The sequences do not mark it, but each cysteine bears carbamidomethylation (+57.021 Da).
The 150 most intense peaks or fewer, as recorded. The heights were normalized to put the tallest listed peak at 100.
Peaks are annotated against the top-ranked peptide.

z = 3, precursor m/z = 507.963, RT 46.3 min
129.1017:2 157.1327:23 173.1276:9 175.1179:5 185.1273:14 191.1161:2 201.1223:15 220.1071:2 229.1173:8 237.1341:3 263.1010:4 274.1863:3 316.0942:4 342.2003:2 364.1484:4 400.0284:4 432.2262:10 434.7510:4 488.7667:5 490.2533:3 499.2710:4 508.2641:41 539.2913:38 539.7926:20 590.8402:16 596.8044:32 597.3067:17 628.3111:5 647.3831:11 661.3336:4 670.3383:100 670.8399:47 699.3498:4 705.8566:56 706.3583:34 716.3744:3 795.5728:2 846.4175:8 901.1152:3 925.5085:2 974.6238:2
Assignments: 175.1179 is y1+, 274.1863 is y2+, 434.7510 is y7++, 925.5085 is y8+, 590.8402 is y11++, 647.3831 is y12++, 229.1173 is b2+, 342.2003 is b3+, 201.1223 is a2+
Putative peptide: DLIAALGHSLKEVR, probability 90%
PTMs: none; Chemical formula: C67H116N20O20; Monoisotopic mass: 1520.8675 Da; Intensity explained: 11%; Bonds covered: 6 of 13; Protein's organism: Mycolicibacterium smegmatis

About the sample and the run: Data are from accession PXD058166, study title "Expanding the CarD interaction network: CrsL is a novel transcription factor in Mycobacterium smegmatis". Biological source: Mycolicibacterium smegmatis. Experimental condition: material: cells; genotype: CarD-FLAG; treatment: anhydrotetracycline induction; dose: 1 ng/mL anhydrotetracycline; time: exponential phase (6 h); medium: Middlebrook 7H9 with 0.2% glycerol and 0.05% Tween 80; extract: anti-FLAG immunoprecipitation eluate. The protease here was trypsin. Fragmentation: HCD; instrument: Orbitrap Fusion Lumos.